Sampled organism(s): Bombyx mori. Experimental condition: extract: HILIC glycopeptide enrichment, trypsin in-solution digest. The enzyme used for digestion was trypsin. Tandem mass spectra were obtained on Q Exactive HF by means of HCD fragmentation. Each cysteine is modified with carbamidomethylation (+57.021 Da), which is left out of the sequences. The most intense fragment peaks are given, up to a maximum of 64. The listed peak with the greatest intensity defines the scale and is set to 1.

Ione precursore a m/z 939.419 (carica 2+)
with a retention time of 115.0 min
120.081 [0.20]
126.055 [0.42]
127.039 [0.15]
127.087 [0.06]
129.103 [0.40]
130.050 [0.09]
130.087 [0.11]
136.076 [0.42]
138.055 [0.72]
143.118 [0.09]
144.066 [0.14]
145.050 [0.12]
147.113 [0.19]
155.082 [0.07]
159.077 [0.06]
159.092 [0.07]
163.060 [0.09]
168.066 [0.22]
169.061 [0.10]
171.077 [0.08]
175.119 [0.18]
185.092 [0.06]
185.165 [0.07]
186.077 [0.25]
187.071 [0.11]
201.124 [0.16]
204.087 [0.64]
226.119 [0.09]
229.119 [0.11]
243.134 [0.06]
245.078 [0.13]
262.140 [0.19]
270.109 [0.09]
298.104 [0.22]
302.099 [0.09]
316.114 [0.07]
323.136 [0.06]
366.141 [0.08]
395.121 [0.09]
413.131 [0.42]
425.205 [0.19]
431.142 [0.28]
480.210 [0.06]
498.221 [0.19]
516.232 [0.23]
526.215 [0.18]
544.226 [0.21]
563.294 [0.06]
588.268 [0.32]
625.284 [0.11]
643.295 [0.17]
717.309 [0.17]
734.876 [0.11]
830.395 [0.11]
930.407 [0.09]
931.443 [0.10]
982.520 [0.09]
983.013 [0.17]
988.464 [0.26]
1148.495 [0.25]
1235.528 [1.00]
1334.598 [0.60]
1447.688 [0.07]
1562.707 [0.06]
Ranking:
  EGEDIVSCGTLEYYDK 0.99
PTMs: only the fixed ones | Molecular formula: C80H120N18O32S | Intensity explained: 60% | Bond coverage: 14 of 15 | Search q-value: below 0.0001 | From protein: Eukaryotic translation initiation factor 3 subunit D (eIF3-S7, Q0ZB77) | Residues: 181-196 | Taxon: Bombyx mori | Neutral mass: 1876.823 Da
Fragment matches:
120.081 [0.20] none
126.055 [0.42] none
127.039 [0.15] none
127.087 [0.06] none
129.103 [0.40] y1-H2O
130.050 [0.09] none
130.087 [0.11] y1-NH3
136.076 [0.42] imm(Y)
138.055 [0.72] none
143.118 [0.09] none
144.066 [0.14] none
145.050 [0.12] none
147.113 [0.19] y1
155.082 [0.07] none
159.077 [0.06] a2
159.092 [0.07] none
163.060 [0.09] none
168.066 [0.22] none
169.061 [0.10] b2-H2O
171.077 [0.08] none
175.119 [0.18] none
185.092 [0.06] none
185.165 [0.07] none
186.077 [0.25] none
187.071 [0.11] b2
201.124 [0.16] int(DI-CO)
204.087 [0.64] none
226.119 [0.09] none
229.119 [0.11] int(DI)
243.134 [0.06] int(LE)
245.078 [0.13] int(ED)
262.140 [0.19] y2
270.109 [0.09] none
298.104 [0.22] b3-H2O
302.099 [0.09] int(GED)
316.114 [0.07] b3
323.136 [0.06] none
366.141 [0.08] none
395.121 [0.09] none
413.131 [0.42] b4-H2O
425.205 [0.19] y3
431.142 [0.28] b4
480.210 [0.06] none
498.221 [0.19] none
516.232 [0.23] a5
526.215 [0.18] b5-H2O
544.226 [0.21] b5
563.294 [0.06] none
588.268 [0.32] y4
625.284 [0.11] b6-H2O
643.295 [0.17] b6
717.309 [0.17] y5
734.876 [0.11] none
830.395 [0.11] y6
930.407 [0.09] precursor-H2O++
931.443 [0.10] y7
982.520 [0.09] none
983.013 [0.17] none
988.464 [0.26] y8
1148.495 [0.25] y9
1235.528 [1.00] y10
1334.598 [0.60] y11
1447.688 [0.07] y12
1562.707 [0.06] y13